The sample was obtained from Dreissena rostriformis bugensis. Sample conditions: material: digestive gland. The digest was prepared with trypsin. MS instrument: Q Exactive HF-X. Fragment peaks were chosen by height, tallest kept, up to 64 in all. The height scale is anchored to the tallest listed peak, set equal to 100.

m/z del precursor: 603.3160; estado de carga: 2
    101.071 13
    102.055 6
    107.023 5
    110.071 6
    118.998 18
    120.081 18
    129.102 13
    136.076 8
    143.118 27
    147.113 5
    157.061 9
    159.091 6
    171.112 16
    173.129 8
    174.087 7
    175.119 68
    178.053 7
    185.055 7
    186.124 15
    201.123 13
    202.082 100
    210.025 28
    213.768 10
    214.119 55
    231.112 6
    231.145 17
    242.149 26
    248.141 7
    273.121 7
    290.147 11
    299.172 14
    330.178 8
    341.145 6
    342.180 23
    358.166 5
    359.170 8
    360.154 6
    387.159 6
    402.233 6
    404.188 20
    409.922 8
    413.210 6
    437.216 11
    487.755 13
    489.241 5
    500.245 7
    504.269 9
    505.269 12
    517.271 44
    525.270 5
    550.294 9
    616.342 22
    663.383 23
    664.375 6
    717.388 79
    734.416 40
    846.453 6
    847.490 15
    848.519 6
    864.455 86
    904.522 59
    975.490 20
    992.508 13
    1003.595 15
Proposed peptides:
1. (+43.01)-GLQFTVLNDR (85%)
Modified residues: carbamylation on the N-terminus
Chemical formula: C52H84N16O17
Calculated monoisotopic mass: 1204.6200 Da
Matched intensity: 50%
Cleavages seen: 8 of 9
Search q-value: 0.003
Protein match: alpha-mannosidase (DPMN_035724, A0A9D4M9P2)
Residues: 1091-1100
Observed mass: 1204.617 Da
Order not shown by the fragments: G1-L2
Labelled peaks: 101.071 imm. Q | 120.081 imm. F | 173.129 TV-CO internal | 175.119 y(1) | 186.124 a(2) | 201.123 TV internal | 214.119 b(2) | 242.149 LQ internal | 273.121 y(2)-NH3 | 290.147 y(2) | 342.180 b(3) | 387.159 y(3)-NH3 | 404.188 y(3) | 487.755 y(8)-H2O(2+) | 489.241 b(4) | 500.245 y(4)-NH3 | 517.271 y(4) | 616.342 y(5) | 717.388 y(6) | 846.453 y(7)-H2O | 864.455 y(7) | 975.490 y(8)-NH3 | 992.508 y(8)